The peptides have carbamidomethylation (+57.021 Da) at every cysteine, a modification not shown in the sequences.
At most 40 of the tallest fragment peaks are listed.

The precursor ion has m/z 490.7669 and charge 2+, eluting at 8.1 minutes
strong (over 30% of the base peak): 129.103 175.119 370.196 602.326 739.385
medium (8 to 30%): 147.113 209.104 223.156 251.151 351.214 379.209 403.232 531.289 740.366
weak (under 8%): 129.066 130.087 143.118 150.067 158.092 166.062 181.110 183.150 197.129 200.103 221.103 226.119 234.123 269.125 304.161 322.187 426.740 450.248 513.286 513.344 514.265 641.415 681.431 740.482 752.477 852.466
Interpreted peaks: 129.066: b2; 158.092: y1-NH3; 175.119: y1; 181.110: internal-HA-CO; 200.103: internal-AQ; 209.104: internal-HA; 223.156: internal-LH-CO; 251.151: internal-LH; 304.161: y2; 322.187: internal-ALH; 351.214: a4; 370.196: y6^2; 379.209: b4; 403.232: y3; 426.740: y7^2; 450.248: b5; 514.265: y4-NH3; 531.289: y4; 602.326: y5; 739.385: y6; 852.466: y7
Putative IDs:
* GALHAQVER	0.99
Modified residues: none | Formula: C41H69N15O13 | Mass error: -0.7 ppm | Bonds covered: 7 of 8 | Taxon: Homo sapiens | Peptide ends: one end was not made by the enzyme | Order taken from the database: G1-A2

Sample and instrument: The sample is from Homo sapiens. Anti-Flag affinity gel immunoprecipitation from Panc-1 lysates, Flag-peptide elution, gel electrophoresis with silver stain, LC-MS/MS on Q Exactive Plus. Digestion of the proteins employed trypsin. Setup: Q Exactive Plus, HCD.